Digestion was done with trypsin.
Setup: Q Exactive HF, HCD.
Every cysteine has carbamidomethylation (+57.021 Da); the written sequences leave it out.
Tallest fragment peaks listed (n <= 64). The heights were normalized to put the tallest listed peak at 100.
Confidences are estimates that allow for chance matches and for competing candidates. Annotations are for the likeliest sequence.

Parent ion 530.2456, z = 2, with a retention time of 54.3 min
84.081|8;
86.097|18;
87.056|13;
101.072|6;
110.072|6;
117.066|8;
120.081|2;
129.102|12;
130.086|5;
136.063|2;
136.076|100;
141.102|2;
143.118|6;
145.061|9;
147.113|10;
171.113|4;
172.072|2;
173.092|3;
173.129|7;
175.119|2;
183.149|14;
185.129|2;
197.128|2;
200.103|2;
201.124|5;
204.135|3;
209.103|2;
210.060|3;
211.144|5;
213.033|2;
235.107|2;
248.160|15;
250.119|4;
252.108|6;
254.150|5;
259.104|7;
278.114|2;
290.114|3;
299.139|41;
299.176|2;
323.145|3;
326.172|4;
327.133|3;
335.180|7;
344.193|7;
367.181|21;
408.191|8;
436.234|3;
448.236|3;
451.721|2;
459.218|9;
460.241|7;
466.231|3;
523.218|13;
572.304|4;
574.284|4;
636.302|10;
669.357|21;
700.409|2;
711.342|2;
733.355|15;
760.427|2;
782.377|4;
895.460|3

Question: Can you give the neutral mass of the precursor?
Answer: The value is 1058.477 Da, the product of (m/z − 1.00728) and 2.

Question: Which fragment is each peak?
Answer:
- 147.113: y1 +K
- 204.135: y2 +G
- 408.191: y4 +GM[Oxidation]
- 523.218: y5 +D
- 636.302: y6 +L
- 733.355: y7 +P
- 367.181: y7(2+)
- 327.133: b2 +YY
- 129.102: y1-H2O
- 130.086: y1-NH3
- 344.193: y4-CH4SO
- 459.218: y5-CH4SO
- 572.304: y6-CH4SO
- 669.357: y7-CH4SO
- 335.180: y7-CH4SO(2+)
- 299.139: a2
- 183.149: int(PL-CO)
- 211.144: int(PL)
- 326.172: int(PLD)
- 84.081: immonium K-NH3
- 86.097: immonium L/I
- 136.076: immonium Y

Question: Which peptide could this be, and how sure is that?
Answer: YYPLDGM[Oxidation]GK (confidence 0.99)

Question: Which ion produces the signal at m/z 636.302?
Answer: m/z 636.302, ion y6, the last 6 residues (LDGMGK), charge 1+.

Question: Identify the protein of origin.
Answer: arginine kinase (CELE_F32B5.1, O01854, Caenorhabditis elegans), residues 238 to 246; number of other genes with the same peptide: 1.